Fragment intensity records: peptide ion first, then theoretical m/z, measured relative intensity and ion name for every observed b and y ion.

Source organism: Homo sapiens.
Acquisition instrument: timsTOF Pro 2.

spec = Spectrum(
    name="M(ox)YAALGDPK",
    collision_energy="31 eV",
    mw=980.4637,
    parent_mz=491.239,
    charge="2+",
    mz_values=[244.1656,311.1060,359.1925,382.1431,416.2140,453.1802,529.2980,566.2643,600.3351,671.3723,738.3127,834.4356],
    intensity_values=[29,38,29,65,35,24,46,37,6,100,17,41],
    label=["y2+","b2+","y3+","b3+","y4+","b4+","y5+","b5+","y6+","y7+","b7+","y8+"]
)

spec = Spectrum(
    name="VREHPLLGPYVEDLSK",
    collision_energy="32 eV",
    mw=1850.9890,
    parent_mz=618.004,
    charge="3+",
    mz_values=[310.1692,347.2289,366.7112,423.2532,451.7640,462.2558,475.7451,500.2903,504.2558,522.2783,581.8220,591.2985,619.3311,665.8663,690.3668,732.4152,753.3910,809.9330,845.4992,853.4302,853.4490,902.5207,950.4829,1007.5044,1120.5885,1330.7253],
    intensity_values=[65,29,51,70,53,33,50,68,54,100,76,40,23,47,46,89,72,52,36,18,42,32,47,73,25,29],
    label=["b5++","y3+","b6++","b7++","b8++","y4+","y8++","b9++","y9++","b4+","b10++","y5+","b5+","y12++","y6+","b6+","b13++","b14++","b7+","y7+","b15++","b8+","y8+","y9+","y10+","y12+"]
)

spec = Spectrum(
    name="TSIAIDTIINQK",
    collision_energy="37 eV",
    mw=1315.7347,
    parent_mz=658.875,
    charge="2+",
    mz_values=[275.1714,302.1711,373.2082,389.2143,486.2922,502.2984,601.3192,615.3824,702.3668,716.4301,815.4509,831.4570,928.5350,944.5411,1015.5782,1128.6624,1215.6943],
    intensity_values=[21,26,41,34,14,35,15,16,16,36,10,85,31,100,77,28,12],
    label=["y2+","b3+","b4+","y3+","b5+","y4+","b6+","y5+","b7+","y6+","b8+","y7+","b9+","y8+","y9+","y10+","y11+"]
)

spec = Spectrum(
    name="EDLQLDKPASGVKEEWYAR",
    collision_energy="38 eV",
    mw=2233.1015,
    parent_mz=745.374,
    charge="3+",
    mz_values=[245.0768,358.1609,409.2194,470.2427,486.2195,491.2431,540.7773,595.2987,599.3035,612.8040,648.3226,691.3698,696.8489,724.3413,755.8910,760.8964,818.4099,842.4254,853.3839,874.9520,938.9813,939.4782,981.4789,1010.5153,1080.5472,1224.6007,1392.6907],
    intensity_values=[86,97,60,57,57,69,79,78,43,77,100,73,79,64,18,69,45,51,72,56,44,62,73,10,36,51,30],
    label=["b2+","b3+","y3+","b8++","b4+","y7++","y8++","y4+","b5+","y10++","y11++","b13++","y12++","y5+","b14++","y13++","y14++","b7+","y6+","y15++","y16++","b8+","y7+","b9+","y8+","y10+","y12+"]
)

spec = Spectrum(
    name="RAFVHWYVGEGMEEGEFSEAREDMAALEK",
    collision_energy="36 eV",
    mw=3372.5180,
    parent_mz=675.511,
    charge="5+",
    mz_values=[389.2395,399.2139,460.2766,474.2823,480.7456,530.2798,531.3137,558.7905,567.2846,611.3412,623.3118,631.8059,651.8226,662.3542,675.3219,717.3428,748.8561,777.3811,781.8641,797.4205,813.3774,841.8881,846.3854,874.8961,906.4094,906.4237,939.4174,960.4839,970.9307,1059.5522,1062.5248,1120.9889,1129.4830,1302.6378,1349.6366,1496.7050,1562.7209],
    intensity_values=[48,91,31,42,66,69,65,64,69,46,81,58,100,37,63,14,61,27,56,42,42,86,33,78,73,31,36,35,80,42,27,24,52,17,22,22,36],
    label=["y3+","b6++","y4+","b4+","b7++","b8++","y5+","b9++","y10++","b5+","b10++","y11++","b11++","y6+","y12++","b12++","y13++","y7+","b13++","b6+","y14++","y15++","b14++","b15++","y16++","y8+","b16++","b7+","y17++","b8+","y9+","b19++","y20++","b11+","y12+","y13+","b13+"]
)

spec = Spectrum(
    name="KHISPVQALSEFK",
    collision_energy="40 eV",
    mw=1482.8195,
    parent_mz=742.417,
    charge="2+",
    mz_values=[294.1812,379.2452,423.2238,466.2773,510.2558,623.3399,662.3984,694.3770,790.4570,822.4356,861.4941,921.5040,974.5782,1018.5568,1061.6102,1105.5887,1190.6528,1218.6729,1337.7212],
    intensity_values=[86,83,89,70,66,55,70,54,59,68,56,29,52,46,54,100,60,43,24],
    label=["y2+","b3+","y3+","b4+","y4+","y5+","b6+","y6+","b7+","y7+","b8+","y8+","b9+","y9+","b10+","y10+","b11+","y11+","b12+"]
)

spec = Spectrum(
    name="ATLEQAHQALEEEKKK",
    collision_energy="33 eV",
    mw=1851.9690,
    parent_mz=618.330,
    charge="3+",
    mz_values=[275.2078,403.3027,440.2196,452.2609,532.3453,543.2773,614.3144,620.3383,655.8568,661.3879,719.8860,784.4073,790.4305,840.9494,879.4319,891.4733,903.5146,950.4690,974.5517,1063.5531,1102.6102,1239.6692],
    intensity_values=[70,63,29,65,24,93,67,63,45,98,36,100,45,94,37,64,50,17,32,43,56,39],
    label=["y2+","y3+","b8++","y7++","y4+","b5+","b6+","y10++","y11++","y5+","y12++","y13++","y6+","y14++","b8+","y15++","y7+","b9+","y8+","b10+","y9+","y10+"]
)

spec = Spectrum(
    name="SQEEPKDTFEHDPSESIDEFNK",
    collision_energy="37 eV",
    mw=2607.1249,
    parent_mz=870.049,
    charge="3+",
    mz_values=[537.2667,583.2722,596.2618,640.7857,652.2937,722.3047,814.3577,847.3707,922.3845,955.4080,1062.4739,1067.9818,1068.4844,1132.5032,1165.5371,1174.4955,1191.5165,1197.0244,1280.5641],
    intensity_values=[42,92,8,67,62,74,54,24,62,44,47,100,33,57,35,47,35,51,44],
    label=["y4+","y10++","b10++","y11++","y5+","b12++","b7+","y14++","b16++","y16++","b9+","y18++","y9+","y19++","y10+","b20++","b10+","y20++","y11+"]
)